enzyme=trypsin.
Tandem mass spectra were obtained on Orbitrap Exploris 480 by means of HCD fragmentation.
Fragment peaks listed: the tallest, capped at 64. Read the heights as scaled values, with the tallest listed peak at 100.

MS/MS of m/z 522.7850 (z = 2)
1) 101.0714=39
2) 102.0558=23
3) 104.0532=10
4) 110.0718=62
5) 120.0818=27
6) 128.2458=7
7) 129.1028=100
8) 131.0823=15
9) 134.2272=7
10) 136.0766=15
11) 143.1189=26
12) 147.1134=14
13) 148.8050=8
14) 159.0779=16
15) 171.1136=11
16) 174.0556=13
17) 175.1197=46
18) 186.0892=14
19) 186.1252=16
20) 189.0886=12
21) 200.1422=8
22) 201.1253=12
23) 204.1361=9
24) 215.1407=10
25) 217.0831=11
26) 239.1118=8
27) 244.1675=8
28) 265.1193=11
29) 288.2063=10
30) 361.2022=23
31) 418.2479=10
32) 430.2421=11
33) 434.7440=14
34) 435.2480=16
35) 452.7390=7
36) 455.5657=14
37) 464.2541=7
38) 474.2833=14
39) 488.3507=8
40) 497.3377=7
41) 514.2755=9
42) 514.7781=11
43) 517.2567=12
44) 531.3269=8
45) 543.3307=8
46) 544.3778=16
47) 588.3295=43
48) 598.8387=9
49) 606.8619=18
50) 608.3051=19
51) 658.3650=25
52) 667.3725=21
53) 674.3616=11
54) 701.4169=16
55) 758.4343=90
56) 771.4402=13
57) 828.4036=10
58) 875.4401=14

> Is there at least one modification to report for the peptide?
No modifications to list.

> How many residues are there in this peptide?
9 residues.

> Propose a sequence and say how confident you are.
TGQGLNLWR (very high)

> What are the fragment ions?
* 175.1197 = y1
* 361.2022 = y2
* 474.2833 = y3
* 588.3295 = y4
* 701.4169 = y5
* 758.4343 = y6
* 159.0779 = b2
* 131.0823 = a2
* 514.2755 = parent-NH3 2+
* 101.0714 = Imm-Q
* 514.7781 = parent-NH3 2+ isotope

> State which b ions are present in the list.
b2.

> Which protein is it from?
Competence protein A (DEACI_1541, A0A8S0W3E8), residues 295 to 303.